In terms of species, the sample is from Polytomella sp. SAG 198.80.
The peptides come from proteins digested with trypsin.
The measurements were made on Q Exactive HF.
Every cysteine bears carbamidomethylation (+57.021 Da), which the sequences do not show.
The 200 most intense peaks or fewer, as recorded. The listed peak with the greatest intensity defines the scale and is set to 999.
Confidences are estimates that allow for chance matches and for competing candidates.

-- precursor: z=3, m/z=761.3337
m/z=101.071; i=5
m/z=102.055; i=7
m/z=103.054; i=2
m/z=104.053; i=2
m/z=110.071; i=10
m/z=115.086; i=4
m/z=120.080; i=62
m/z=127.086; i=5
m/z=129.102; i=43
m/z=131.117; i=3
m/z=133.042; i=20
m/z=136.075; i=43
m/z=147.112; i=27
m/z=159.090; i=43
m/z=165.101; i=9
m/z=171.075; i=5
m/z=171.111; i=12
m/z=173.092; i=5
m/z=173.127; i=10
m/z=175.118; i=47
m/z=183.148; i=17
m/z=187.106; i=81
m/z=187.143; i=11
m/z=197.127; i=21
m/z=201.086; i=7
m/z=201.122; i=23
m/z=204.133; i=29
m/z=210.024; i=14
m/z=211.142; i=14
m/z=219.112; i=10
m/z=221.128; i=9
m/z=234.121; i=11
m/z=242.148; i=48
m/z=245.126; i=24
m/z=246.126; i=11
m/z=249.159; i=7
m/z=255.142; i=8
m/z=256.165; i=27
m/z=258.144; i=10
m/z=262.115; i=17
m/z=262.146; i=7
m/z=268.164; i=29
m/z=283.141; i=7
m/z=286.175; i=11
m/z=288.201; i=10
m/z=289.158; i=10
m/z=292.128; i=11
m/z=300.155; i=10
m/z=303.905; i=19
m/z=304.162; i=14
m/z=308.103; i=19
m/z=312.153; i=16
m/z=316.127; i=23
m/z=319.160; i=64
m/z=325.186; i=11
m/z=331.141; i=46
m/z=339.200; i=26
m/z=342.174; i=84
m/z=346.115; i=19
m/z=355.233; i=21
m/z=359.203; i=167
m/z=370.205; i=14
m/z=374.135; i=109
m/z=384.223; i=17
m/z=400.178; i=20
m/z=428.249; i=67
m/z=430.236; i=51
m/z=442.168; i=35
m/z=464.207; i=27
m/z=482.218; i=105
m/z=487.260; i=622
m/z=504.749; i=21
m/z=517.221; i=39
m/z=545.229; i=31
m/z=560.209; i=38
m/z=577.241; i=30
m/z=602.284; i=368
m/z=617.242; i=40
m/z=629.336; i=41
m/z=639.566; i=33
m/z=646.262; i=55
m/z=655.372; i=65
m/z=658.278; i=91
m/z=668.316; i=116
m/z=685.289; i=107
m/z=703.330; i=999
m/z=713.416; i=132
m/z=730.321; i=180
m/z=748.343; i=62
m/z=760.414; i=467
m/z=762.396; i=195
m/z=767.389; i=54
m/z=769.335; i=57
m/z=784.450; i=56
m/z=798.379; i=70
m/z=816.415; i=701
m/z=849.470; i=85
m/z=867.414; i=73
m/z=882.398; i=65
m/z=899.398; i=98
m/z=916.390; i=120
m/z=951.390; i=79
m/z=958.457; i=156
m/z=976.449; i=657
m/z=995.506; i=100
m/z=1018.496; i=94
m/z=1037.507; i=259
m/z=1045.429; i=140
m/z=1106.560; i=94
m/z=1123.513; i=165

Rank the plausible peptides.
DVGQCGLWENFCLTDGAPSR
Confidence: very strong

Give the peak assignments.
703.33  y7
816.42  y8
976.45  y9
487.26  y5
602.28  y6
730.32  b7
359.20  y3
1123.51  y10
1045.43  b9
916.39  b8
342.17  y3-NH3
187.11  a2
120.08  Imm-F
430.24  y4
175.12  y1
331.14  int. CGL
159.09  Imm-W
617.24  b6
517.22  int. CGLW
560.21  b5
245.13  y2-NH3
316.13  int. WE
400.18  b4
133.04  Imm-C(cam)
308.10  int. FC
346.12  int. GQC
262.12  int. NF
171.11  int. GL
234.12  int. NF-CO
262.15  y2
102.06  Imm-E
101.07  Imm-Q

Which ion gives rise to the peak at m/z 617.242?
Assignment for m/z 617.242: b6, i.e. the first 6 residues (DVGQCG), charge 1+.

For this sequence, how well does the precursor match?
Calc. m/z 761.3370, error -4.3 ppm.

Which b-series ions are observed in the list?
b4, b5, b6, b7, b8 and b9.

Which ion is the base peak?
Peak m/z 703.330 -> y7: the last 7 residues (TDGAPSR), charge 1+.